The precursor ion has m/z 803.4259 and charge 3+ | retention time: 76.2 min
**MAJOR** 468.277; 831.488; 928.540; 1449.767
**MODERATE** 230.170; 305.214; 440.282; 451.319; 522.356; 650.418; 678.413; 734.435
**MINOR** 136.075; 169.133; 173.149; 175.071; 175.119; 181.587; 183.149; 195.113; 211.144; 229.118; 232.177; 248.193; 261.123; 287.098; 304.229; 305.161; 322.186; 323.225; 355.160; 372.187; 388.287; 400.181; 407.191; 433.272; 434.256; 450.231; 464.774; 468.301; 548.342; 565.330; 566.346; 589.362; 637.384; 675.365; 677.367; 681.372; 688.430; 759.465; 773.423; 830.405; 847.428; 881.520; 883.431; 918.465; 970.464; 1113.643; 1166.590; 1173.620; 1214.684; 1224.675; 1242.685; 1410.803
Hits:
  IDGNLVIRPYTPVSSDDDK[+304.2071]	0.90
Mods: a TMTpro tag on K19; Chemical formula: C99[13C]7H171N25[15N]2O36; Mass error: +0.1 ppm; Explained intensity: 19%; Cleavages seen: 9 of 18; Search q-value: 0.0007; Protein: NADH-cytochrome b5 reductase 3 (Cyb5r3, Q9DCN2); Protein positions: 85-103; Taxon: Mus musculus; Residues whose order the peaks leave open: I1-D2, G3-N4, L5-R8, P9-T11, P12-V13, S15-D16
Peak assignments: 451.319 y1+, 566.346 y2+, 681.372 y3+, 883.431 y5+, 970.464 y6+, 1166.590 y8+, 229.118 b2+, 400.181 b4+, 881.520 b8+, 1242.685 b11+, 1224.675 b11-H2O+, 372.187 a4+, 1214.684 a11+, 136.075 immonium Y, 305.214 cleaved tag

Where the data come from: The analysed material came from Mus musculus. Sample conditions: material: chondrocytes; extract: total protein (unenriched); fraction: 09. The peptides come from proteins digested with trypsin. Instrument: Orbitrap Fusion Lumos.